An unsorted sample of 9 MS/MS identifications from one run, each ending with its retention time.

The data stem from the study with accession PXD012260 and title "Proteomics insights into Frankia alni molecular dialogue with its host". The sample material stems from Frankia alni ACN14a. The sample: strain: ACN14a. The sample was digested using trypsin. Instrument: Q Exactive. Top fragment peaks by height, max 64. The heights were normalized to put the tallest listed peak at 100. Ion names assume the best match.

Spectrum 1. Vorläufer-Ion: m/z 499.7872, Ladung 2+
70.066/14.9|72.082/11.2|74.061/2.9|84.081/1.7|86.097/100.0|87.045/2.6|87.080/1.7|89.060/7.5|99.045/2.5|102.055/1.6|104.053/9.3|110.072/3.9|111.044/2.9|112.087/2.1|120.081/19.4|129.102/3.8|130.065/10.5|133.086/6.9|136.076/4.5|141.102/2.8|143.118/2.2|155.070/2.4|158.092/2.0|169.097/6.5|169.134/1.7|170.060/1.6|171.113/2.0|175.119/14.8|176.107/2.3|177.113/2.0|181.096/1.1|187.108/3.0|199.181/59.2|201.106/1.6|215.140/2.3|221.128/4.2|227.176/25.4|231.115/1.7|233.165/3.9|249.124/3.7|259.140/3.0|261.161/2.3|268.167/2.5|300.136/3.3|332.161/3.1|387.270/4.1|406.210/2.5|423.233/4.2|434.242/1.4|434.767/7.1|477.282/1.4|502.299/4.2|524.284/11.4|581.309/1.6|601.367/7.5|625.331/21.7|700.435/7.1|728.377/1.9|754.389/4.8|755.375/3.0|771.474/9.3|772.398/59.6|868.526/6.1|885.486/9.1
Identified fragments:
* 175.119 = y1
* 423.233 = y3
* 524.284 = y4
* 625.331 = y5
* 772.398 = y6
* 885.486 = y7
* 227.176 = b2
* 158.092 = y1-NH3
* 259.140 = y2-NH3
* 406.210 = y3-NH3
* 754.389 = y6-H2O
* 755.375 = y6-NH3
* 434.242 = y7-H2O^2
* 199.181 = a2
* 221.128 = internal FT-CO
* 231.115 = internal FT-H2O
* 233.165 = internal LF-CO
* 249.124 = internal FT
* 261.161 = internal LF
* 74.061 = T immonium
* 86.097 = L/I immonium
* 112.087 = R-NH3 immonium
* 120.081 = F immonium
Proposed peptide: ILFTTFTR
Confidence: firm
Probable second peptide in the scan: MPAVVDLVR [z=2] - b3 300.136, y3 387.270, y4 502.299, y5 601.367, y6 700.435, y7 771.474, y8 868.526
RT (min): 49.9

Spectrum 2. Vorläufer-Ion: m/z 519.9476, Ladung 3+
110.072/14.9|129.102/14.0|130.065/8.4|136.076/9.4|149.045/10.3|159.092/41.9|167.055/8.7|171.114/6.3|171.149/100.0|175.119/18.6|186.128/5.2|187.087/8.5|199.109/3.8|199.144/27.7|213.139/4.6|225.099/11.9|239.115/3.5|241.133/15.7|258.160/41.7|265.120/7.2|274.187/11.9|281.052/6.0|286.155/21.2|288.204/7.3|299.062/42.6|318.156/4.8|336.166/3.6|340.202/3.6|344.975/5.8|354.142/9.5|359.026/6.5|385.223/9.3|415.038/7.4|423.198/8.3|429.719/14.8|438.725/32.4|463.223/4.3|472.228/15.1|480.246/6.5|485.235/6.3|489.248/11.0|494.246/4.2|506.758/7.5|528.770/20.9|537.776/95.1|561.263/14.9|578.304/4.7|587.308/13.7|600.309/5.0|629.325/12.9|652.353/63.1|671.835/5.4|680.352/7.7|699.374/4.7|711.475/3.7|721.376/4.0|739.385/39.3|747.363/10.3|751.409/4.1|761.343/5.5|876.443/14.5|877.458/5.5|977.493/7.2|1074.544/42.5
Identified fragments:
* 175.119 = y1
* 274.187 = y2
* 652.353 = y6
* 739.385 = y7
* 876.443 = y8
* 438.725 = y8^2
* 977.493 = y9
* 489.248 = y9^2
* 1074.544 = y10
* 537.776 = y10^2
* 587.308 = y11^2
* 680.352 = y12^2
* 199.144 = b2
* 385.223 = b3
* 721.376 = y7-H2O
* 429.719 = y8-H2O^2
* 480.246 = y9-H2O^2
* 528.770 = y10-H2O^2
* 578.304 = y11-H2O^2
* 671.835 = y12-NH3^2
* 171.149 = a2
* 171.114 = internal PT-CO
* 199.109 = internal PT
* 225.099 = internal HS
* 239.115 = internal TH
* 258.160 = internal VW-CO
* 286.155 = internal VW
* 318.156 = internal PTH-H2O
* 336.166 = internal PTH
* 423.198 = internal PTHS
* 110.072 = H immonium
* 159.092 = W immonium
Proposed peptide: VVWVPTHSPGSHVR
Confidence: firm
RT (min): 24.6

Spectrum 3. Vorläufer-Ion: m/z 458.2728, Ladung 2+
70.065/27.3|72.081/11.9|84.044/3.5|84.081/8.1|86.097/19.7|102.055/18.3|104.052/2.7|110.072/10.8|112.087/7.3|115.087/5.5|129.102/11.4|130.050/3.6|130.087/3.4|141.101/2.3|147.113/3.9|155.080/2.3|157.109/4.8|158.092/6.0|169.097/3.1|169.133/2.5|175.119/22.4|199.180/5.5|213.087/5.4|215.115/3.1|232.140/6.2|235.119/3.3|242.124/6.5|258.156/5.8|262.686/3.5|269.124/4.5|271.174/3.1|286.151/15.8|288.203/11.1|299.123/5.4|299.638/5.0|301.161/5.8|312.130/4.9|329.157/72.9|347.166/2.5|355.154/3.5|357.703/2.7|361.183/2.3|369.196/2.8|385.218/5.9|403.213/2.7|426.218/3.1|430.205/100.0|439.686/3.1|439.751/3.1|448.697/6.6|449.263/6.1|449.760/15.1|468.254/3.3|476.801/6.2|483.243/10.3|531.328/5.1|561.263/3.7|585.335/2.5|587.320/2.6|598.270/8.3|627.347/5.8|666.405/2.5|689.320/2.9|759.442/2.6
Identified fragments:
* 175.119 = y1
* 232.140 = y2
* 531.328 = y5
* 759.442 = y7
* 385.218 = b3
* 585.335 = b5
* 157.109 = y1-H2O
* 158.092 = y1-NH3
* 215.115 = y2-NH3
* 468.254 = b4-H2O
* 666.405 = b6-H2O
* 449.263 = p-H2O^2
* 449.760 = p-NH3^2
* 72.081 = V immonium
* 86.097 = L/I immonium
* 112.087 = R-NH3 immonium
Proposed peptide: RLDTVVGR
Confidence: firm
RT (min): 18.3

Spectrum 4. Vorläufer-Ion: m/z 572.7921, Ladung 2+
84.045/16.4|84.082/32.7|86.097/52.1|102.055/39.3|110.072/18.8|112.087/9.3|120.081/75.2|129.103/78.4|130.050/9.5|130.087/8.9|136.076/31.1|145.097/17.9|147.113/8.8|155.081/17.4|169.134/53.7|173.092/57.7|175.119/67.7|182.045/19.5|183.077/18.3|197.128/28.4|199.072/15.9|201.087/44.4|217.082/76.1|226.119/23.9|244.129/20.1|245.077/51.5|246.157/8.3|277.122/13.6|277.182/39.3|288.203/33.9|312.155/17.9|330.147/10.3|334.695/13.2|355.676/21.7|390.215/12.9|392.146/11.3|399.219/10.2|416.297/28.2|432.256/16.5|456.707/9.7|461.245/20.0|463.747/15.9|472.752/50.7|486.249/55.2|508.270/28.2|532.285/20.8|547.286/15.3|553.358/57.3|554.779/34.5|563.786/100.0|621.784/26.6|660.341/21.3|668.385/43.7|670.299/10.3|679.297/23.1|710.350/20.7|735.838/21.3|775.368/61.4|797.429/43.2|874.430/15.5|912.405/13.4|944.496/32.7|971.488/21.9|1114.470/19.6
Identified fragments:
* 175.119 = y1
* 288.203 = y2
* 416.297 = y3
* 553.358 = y4
* 277.182 = y4^2
* 668.385 = y5
* 334.695 = y5^2
* 797.429 = y6
* 399.219 = y6^2
* 944.496 = y7
* 472.752 = y7^2
* 508.270 = y8^2
* 201.087 = b2
* 390.215 = y6-H2O^2
* 463.747 = y7-H2O^2
* 183.077 = b2-H2O
* 330.147 = b3-H2O
* 102.055 = a1
* 173.092 = a2
* 563.786 = p-H2O^2
* 217.082 = internal ED-CO
* 245.077 = internal ED
* 392.146 = internal FED
* 84.045 = E-H2O immonium
* 84.082 = K-NH3 immonium
* 86.097 = L/I immonium
* 110.072 = H immonium
* 112.087 = R-NH3 immonium
* 120.081 = F immonium
Proposed peptide: EAFEDHKLR
Confidence: firm
RT (min): 15.6

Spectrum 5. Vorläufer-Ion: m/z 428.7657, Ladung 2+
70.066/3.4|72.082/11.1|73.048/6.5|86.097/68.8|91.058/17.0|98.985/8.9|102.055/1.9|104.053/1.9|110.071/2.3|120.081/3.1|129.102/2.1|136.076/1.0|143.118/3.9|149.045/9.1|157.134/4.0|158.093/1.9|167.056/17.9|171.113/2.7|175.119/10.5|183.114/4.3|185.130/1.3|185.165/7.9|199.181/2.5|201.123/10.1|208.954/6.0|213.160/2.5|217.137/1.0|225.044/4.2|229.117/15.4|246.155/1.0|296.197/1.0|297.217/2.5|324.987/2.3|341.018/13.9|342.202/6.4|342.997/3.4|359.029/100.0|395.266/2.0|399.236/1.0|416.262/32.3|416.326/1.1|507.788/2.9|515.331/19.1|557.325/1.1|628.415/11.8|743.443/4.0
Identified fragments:
* 175.119 = y1
* 246.155 = y2
* 416.262 = y4
* 515.331 = y5
* 628.415 = y6
* 743.443 = y7
* 229.117 = b2
* 342.202 = b3
* 158.093 = y1-NH3
* 399.236 = y4-NH3
* 201.123 = a2
* 143.118 = internal GL-CO
* 157.134 = internal LA-CO
* 171.113 = internal GL
* 185.130 = internal LA
* 185.165 = internal LV-CO
* 213.160 = internal LV
* 72.082 = V immonium
* 86.097 = L/I immonium
Proposed peptide: LDLVGLAR
Confidence: firm
RT (min): 48.0

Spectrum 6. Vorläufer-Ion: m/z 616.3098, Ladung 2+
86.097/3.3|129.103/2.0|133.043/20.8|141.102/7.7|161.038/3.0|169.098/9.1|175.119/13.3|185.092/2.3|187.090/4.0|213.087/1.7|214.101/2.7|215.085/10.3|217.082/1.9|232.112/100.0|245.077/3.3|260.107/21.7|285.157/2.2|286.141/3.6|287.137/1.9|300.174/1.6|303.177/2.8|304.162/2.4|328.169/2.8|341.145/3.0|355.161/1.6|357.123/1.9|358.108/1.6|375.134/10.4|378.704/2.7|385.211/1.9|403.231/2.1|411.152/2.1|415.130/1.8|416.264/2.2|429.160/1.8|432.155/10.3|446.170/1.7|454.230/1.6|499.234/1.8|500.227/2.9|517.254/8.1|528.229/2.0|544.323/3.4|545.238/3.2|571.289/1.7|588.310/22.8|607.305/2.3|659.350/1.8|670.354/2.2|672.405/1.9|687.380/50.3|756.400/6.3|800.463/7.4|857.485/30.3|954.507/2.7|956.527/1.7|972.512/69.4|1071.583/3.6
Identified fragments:
* 175.119 = y1
* 304.162 = y2
* 403.231 = y3
* 588.310 = y5
* 687.380 = y6
* 800.463 = y7
* 857.485 = y8
* 972.512 = y9
* 1071.583 = y10
* 260.107 = b2
* 375.134 = b3
* 432.155 = b4
* 545.238 = b5
* 287.137 = y2-NH3
* 571.289 = y5-NH3
* 670.354 = y6-NH3
* 954.507 = y9-H2O
* 357.123 = b3-H2O
* 133.043 = a1
* 232.112 = a2
* 607.305 = p-H2O^2
* 285.157 = internal VAN
* 286.141 = internal DGI
* 385.211 = internal VDGI
* 86.097 = L/I immonium
Proposed peptide: C(cam)VDGIVANVER
Confidence: firm
Probable second peptide in the scan: DETTVVEGSGDPDQIAGR [z=3] - b2 245.077, y3 303.177, y4 416.264, y5 544.323, y6 659.350, y7 756.400
RT (min): 36.2

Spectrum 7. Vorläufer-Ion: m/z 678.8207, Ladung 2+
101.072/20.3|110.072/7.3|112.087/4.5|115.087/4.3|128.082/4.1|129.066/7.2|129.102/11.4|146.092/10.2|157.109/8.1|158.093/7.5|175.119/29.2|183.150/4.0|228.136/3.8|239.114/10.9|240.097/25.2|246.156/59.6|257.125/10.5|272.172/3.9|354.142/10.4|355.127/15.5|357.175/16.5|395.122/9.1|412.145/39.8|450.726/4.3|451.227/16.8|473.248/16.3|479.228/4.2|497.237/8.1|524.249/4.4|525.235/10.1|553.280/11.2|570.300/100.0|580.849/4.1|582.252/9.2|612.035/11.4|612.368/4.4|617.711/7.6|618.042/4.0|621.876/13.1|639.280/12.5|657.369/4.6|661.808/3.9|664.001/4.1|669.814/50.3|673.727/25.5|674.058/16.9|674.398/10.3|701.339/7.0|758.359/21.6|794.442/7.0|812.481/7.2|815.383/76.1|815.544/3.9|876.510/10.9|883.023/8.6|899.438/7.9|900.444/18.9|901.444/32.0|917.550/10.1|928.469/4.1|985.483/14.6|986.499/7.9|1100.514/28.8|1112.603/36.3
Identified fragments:
* 175.119 = y1
* 473.248 = y5
* 570.300 = y6
* 701.339 = y7
* 758.359 = y8
* 815.383 = y9
* 928.469 = y10
* 985.483 = y11
* 1100.514 = y12
* 257.125 = b2
* 157.109 = y1-H2O
* 158.093 = y1-NH3
* 239.114 = b2-H2O
* 240.097 = b2-NH3
* 354.142 = b3-H2O
* 355.127 = b3-NH3
* 412.145 = b4-NH3
* 524.249 = b5-H2O
* 525.235 = b5-NH3
* 582.252 = b6-NH3
* 639.280 = b7-NH3
* 101.072 = a1
* 669.814 = p-H2O^2
* 228.136 = internal GLG
* 112.087 = R-NH3 immonium
Proposed peptide: QQDGLGGMPPGGSR
Confidence: firm
RT (min): 26.8

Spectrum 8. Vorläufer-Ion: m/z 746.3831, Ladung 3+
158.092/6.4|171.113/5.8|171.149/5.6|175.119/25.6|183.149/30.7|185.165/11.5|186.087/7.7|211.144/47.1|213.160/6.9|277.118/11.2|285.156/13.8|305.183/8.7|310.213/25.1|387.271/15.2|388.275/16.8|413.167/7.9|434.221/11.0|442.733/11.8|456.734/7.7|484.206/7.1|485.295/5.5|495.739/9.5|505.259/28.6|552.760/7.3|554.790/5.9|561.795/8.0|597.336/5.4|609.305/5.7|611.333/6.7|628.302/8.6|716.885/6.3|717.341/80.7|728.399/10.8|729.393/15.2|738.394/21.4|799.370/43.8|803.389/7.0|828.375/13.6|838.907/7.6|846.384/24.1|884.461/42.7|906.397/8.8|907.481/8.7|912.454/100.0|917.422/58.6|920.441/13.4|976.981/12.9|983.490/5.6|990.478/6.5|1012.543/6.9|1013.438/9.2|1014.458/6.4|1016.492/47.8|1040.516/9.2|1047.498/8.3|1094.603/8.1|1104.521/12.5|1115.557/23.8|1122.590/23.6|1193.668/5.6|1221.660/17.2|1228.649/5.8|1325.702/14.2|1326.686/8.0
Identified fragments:
* 305.183 = y3
* 434.221 = y4
* 505.259 = y5
* 717.341 = y7
* 846.384 = y8
* 917.422 = y9
* 1016.492 = y10
* 1115.557 = y11
* 1228.649 = y12
* 1325.702 = y13
* 628.302 = b6
* 799.370 = b8
* 912.454 = b9
* 456.734 = b9^2
* 1122.590 = b11
* 561.795 = b11^2
* 1221.660 = b12
* 611.333 = b12^2
* 828.375 = y8-H2O
* 884.461 = a9
* 1094.603 = a11
* 1193.668 = a12
* 171.113 = internal GL
* 183.149 = internal LP-CO
* 185.165 = internal LV-CO
* 211.144 = internal LP
* 213.160 = internal LV
* 285.156 = internal NGL
* 310.213 = internal PLV
* 413.167 = internal AEPD
* 484.206 = internal PDAEA
Proposed peptide: LREGGDNGLPLVVAEPDAEASK
Confidence: firm
RT (min): 43.0

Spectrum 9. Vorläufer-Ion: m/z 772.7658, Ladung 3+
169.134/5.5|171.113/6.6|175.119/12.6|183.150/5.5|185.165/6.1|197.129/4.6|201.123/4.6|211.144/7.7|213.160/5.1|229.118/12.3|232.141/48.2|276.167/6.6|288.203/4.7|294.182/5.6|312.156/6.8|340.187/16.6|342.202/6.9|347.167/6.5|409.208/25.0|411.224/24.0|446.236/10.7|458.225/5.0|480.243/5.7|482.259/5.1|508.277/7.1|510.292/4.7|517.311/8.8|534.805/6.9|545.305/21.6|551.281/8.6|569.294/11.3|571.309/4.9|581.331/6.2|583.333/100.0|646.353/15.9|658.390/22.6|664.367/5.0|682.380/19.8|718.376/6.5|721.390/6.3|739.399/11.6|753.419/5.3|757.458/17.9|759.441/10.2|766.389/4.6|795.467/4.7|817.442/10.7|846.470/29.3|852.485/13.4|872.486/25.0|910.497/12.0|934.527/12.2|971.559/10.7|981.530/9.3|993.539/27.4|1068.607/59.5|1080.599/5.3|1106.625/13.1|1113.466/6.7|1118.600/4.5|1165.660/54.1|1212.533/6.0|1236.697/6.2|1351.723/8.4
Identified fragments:
* 175.119 = y1
* 232.141 = y2
* 347.167 = y3
* 446.236 = y4
* 545.305 = y5
* 658.390 = y6
* 757.458 = y7
* 872.486 = y8
* 971.559 = y9
* 1068.607 = y10
* 534.805 = y10^2
* 1165.660 = y11
* 583.333 = y11^2
* 1236.697 = y12
* 1351.723 = y13
* 171.113 = b2
* 510.292 = b5
* 581.331 = b6
* 739.399 = b8
* 852.485 = b9
* 1080.599 = b11
* 721.390 = b8-H2O
* 169.134 = internal PV-CO
* 183.150 = internal PL-CO
* 185.165 = internal VI-CO
* 197.129 = internal PV
* 201.123 = internal LD-CO
* 211.144 = internal PL
* 213.160 = internal VI
* 229.118 = internal LD
* 294.182 = internal PPV
* 312.156 = internal PVD
* 340.187 = internal PLE
* 342.202 = internal LLD
* 409.208 = internal PPVD
* 411.224 = internal APLE
* 508.277 = internal PPVDV
* 569.294 = internal PLEASA
Proposed peptide: VAPLEASALLDAPPVDVIVVDGR
Confidence: firm
RT (min): 60.0